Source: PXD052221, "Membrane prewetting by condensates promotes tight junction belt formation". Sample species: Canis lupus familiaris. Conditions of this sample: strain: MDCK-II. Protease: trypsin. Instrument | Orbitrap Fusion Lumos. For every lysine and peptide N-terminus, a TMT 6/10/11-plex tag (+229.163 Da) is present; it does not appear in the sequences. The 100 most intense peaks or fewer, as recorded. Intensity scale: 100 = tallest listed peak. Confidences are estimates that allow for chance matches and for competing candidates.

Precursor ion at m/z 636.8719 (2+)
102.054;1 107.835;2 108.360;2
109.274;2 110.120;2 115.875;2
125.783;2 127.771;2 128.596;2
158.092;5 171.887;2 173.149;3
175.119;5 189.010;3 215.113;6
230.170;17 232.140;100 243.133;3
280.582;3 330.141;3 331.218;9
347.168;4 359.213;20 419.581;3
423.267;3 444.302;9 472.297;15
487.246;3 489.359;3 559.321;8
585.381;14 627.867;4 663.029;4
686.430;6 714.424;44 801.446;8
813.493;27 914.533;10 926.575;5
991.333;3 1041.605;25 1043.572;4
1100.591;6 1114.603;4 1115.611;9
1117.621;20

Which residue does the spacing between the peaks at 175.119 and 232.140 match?
The two peaks differ by 57.021; this matches glycine (G), residue mass 57.021.

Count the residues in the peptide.
It contains 9 residues.

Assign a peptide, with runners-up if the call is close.
EILEVLDGR 0.99

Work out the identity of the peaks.
232.140 y2, 714.424 b4, 813.493 b5, 1041.605 b7, 359.213 b1, 230.170 whole tag, 472.297 b2, 585.381 b3, 914.533 y8, 331.218 a1, 444.302 a2, 801.446 y7, 559.321 y5, 686.430 a4, 215.113 y2-NH3, 175.119 y1, 158.092 y1-NH3, 926.575 b6, 627.867 parent-H2O++, 347.168 y3, 243.133 int LE, 330.141 y3-NH3, 102.054 imm(E)

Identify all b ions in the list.
b1, b2, b3, b4, b5, b6 and b7.

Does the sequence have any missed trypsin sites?
Count: 0.